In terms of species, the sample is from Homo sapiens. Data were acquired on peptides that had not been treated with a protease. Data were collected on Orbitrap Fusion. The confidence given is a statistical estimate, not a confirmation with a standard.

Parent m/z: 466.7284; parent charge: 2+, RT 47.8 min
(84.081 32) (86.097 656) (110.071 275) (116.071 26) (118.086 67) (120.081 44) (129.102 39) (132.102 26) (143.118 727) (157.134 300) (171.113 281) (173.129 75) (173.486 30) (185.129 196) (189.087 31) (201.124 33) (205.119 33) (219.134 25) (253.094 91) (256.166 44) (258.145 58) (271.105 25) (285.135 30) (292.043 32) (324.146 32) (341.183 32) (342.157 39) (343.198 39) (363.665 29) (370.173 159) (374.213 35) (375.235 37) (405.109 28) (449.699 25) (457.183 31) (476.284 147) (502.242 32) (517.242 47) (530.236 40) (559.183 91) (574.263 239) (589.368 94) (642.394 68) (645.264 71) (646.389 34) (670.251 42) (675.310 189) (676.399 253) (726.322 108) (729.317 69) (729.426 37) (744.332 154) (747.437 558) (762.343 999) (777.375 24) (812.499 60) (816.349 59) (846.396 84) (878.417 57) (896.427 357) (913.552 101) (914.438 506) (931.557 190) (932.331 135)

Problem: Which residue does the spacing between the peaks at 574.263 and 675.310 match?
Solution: It works out to 101.047, which fits threonine (T) (residue mass 101.048).

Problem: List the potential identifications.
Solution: GLSTGFHDV
Estimated confidence: 0.99

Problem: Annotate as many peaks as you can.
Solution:
y_7	762.34
a_2	143.12
imm(L/I)	86.10
b_2	171.11
imm(H)	110.07
y_5	574.26
y_6	675.31
y_3	370.17
y_7-H2O	744.33
int(HD)	253.09
int(LS-CO)	173.13
y_1	118.09
b_3	258.15
y_4	517.24
imm(F)	120.08
int(GFH)	342.16
int(LS)	201.12
b_4-H2O	341.18
int(ST)	189.09
int(GFHD)	457.18
int(FH)	285.14

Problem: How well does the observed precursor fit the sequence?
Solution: Theory gives m/z 466.7272; the error is then +2.5 ppm.

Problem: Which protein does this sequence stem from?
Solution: Proton-coupled zinc antiporter SLC30A5 (SLC30A5, Q8TAD4), residues 737 to 745.

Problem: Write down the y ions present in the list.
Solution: y1, y3, y4, y5, y6 and y7.